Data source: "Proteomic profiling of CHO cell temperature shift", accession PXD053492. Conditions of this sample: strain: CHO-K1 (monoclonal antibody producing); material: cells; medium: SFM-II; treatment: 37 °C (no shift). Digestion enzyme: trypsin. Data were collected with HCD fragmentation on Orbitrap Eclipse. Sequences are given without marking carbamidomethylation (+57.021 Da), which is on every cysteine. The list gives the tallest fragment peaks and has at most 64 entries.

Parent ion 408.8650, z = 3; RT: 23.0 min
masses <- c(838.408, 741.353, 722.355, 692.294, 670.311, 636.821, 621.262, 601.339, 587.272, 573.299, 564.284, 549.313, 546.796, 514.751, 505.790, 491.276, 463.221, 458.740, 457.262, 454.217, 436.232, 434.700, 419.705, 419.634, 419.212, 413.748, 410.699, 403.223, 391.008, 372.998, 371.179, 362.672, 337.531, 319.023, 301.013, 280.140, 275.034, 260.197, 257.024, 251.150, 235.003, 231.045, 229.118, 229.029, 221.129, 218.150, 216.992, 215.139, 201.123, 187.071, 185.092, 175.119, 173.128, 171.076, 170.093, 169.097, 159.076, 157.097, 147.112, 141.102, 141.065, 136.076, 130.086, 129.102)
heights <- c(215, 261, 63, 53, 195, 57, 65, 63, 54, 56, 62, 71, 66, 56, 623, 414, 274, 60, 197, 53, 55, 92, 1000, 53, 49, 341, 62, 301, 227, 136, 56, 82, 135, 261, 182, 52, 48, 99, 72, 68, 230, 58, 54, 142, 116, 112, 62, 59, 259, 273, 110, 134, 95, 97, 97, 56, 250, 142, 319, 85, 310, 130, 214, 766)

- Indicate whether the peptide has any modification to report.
  No, nothing to report.

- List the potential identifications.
  ADLSPAGHEEAK
Assignment confidence: high

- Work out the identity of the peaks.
  y1-H2O 129.102
y1-NH3 130.086
y1 147.112
a2 159.076
b2 187.071
y2-NH3 201.123
y2 218.150
y7++ 371.179
y8-H2O++ 410.699
y8++ 419.705
y9-H2O++ 454.217
y9++ 463.221
internal-PAGHEE 621.262
y6 670.311
y7 741.353
y8 838.408

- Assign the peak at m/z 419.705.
  That peak, m/z 419.705, is y8++: the last 8 residues (PAGHEEAK), charge 2+.

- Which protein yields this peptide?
  Phosphoglycerate mutase (Pgam1, A0A8C2QCM0), residues 28 to 39.

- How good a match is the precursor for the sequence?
  With a calculated m/z of 408.8667, the error comes to -4.1 ppm.